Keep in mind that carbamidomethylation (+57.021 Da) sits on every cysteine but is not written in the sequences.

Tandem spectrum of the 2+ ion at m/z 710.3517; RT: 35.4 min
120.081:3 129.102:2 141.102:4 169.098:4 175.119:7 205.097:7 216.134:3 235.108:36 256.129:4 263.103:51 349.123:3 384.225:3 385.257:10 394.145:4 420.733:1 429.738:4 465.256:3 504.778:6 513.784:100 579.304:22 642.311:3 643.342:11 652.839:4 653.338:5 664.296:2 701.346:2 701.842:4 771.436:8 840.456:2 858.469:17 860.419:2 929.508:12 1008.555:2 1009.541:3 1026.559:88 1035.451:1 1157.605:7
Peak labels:
  120.081 imm(F)
  141.102 internal PA-CO
  169.098 internal PA
  175.119 y1
  216.134 internal SK
  235.108 a2
  256.129 internal PAS
  263.103 b2
  384.225 internal PASK
  385.257 y3
  394.145 b3
  420.733 y7-H2O++
  429.738 y7++
  465.256 y8++
  504.778 y9-H2O++
  513.784 y9++
  579.304 y10++
  642.311 internal PASKEE
  643.342 y5
  652.839 y11++
  653.338 y11++ isotope
  701.346 precursor-H2O++
  701.842 precursor-NH3++
  771.436 y6
  840.456 y7-H2O
  858.469 y7
  929.508 y8
  1008.555 y9-H2O
  1009.541 y9-NH3
  1026.559 y9
  1035.451 b9
  1157.605 y10
ID: DFMPASKEEPIR
Est. probability: 99%
Chemical formula: C62H98N16O20S | Precursor mass error: +1.7 ppm | Protein match: Telomerase-binding protein EST1A (SMG6, Q86US8) | Taxon: Homo sapiens | Neutral mass: 1418.689 Da

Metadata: Species of origin: Homo sapiens. The peptides result from digestion with trypsin. Peptide fragmentation: HCD.